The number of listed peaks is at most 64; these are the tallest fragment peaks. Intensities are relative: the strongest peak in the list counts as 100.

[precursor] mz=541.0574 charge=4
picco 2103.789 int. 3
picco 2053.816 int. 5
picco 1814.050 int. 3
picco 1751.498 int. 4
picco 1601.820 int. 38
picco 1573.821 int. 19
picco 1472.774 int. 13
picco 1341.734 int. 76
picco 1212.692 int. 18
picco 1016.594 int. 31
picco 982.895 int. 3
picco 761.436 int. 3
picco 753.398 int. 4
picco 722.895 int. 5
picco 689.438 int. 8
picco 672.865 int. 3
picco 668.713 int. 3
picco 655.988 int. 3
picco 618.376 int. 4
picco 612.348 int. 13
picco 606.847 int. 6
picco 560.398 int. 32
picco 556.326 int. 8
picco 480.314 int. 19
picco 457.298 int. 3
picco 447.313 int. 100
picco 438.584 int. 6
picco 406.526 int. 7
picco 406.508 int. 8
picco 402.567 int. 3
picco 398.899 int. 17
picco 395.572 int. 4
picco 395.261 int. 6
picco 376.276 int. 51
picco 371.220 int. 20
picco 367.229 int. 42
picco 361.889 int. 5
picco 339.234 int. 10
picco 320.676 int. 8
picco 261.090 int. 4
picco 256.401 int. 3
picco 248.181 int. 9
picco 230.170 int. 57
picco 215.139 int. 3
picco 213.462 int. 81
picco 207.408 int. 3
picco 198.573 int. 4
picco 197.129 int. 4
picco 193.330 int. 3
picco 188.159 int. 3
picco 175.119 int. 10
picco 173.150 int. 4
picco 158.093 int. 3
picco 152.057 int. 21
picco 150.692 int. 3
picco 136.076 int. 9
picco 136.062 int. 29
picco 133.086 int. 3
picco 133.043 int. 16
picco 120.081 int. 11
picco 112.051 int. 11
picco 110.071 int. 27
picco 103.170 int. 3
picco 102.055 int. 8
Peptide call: [TMT6plex]-HIC[Carbamidomethyl]GGK[TMT6plex]TEMEIAK[TMT6plex]
Confidence in the match: 0.99
Could also be: -
Calculated monoisotopic mass: 2160.2004 Da
Mass error: +0.1 ppm
Backbone bonds with an ion: 10 of 12
Species: Homo sapiens
Precursor neutral mass: 2160.200 Da
Annotation: 102.055 [Imm-E], 110.071 [Imm-H], 133.043 [Imm-C(cam)], 230.170 [whole tag], 261.090 [internal-EM], 320.676 [b3²⁺], 339.234 [a1], 367.229 [b1], 371.220 [b6³⁺], 376.276 [y1], 447.313 [y2], 480.314 [b2], 556.326 [b6²⁺], 560.398 [y3], 606.847 [b7²⁺], 612.348 [a3], 689.438 [y4], 761.436 [y10²⁺], 1212.692 [b7], 1341.734 [b8], 1472.774 [b9], 1573.821 [a10], 1601.820 [b10]

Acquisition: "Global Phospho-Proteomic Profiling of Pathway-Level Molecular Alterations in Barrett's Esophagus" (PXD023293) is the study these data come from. Organism(s): Homo sapiens. Conditions of this sample: material: esophageal biopsy; multiplexed: Barrett's esophagus, paired adjacent normal and non-Barrett's control biopsies. Cleavage enzyme: trypsin. Instrument | Q Exactive HF-X. Charge deconvolution was applied to those fragments whose charge was readable.